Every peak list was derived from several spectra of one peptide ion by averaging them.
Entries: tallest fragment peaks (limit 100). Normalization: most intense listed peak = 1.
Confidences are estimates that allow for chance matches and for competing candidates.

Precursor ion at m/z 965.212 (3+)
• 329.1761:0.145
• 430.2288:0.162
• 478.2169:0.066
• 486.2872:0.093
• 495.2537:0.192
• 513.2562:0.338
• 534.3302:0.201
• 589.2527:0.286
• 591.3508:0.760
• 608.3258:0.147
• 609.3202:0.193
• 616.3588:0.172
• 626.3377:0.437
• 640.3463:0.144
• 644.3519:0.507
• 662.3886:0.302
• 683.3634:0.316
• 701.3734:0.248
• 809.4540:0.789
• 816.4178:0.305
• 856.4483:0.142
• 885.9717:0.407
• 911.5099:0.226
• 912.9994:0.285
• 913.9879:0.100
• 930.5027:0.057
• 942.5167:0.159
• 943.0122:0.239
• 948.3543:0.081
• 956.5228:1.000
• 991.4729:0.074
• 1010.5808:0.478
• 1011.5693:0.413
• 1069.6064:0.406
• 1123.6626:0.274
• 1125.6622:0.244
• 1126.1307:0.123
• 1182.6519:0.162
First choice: TNITTLGPLVLPFSEQLLFFAGVLFR [high, 99%]
Mods: none
Elemental formula: C140H217N31O35
Theoretical neutral mass: 2892.6153 Da
Order not fixed by the main ion series: T1-I3, T5-L6, P8-L9, P12-L17, V23-R26
Marked peaks: 329.18 b(3), 430.23 b(4), 513.26 b(5)-H2O, 534.33 y(4), 589.25 int PFSEQ, 591.35 y(5), 616.36 a(6), 626.34 b(6)-H2O, 644.35 b(6), 662.39 y(6), 683.36 b(7)-H2O, 701.37 b(7), 809.45 y(7), 885.97 y(15)++, 911.51 b(9), 942.52 y(16)++, 943.01 y(16)++ M+1, 956.52 y(8), 1010.58 b(10), 1011.57 b(10) M+1, 1069.61 y(9), 1123.66 b(11)

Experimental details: The sample analysed here came from Zea mays. Spectra were acquired by CID fragmentation.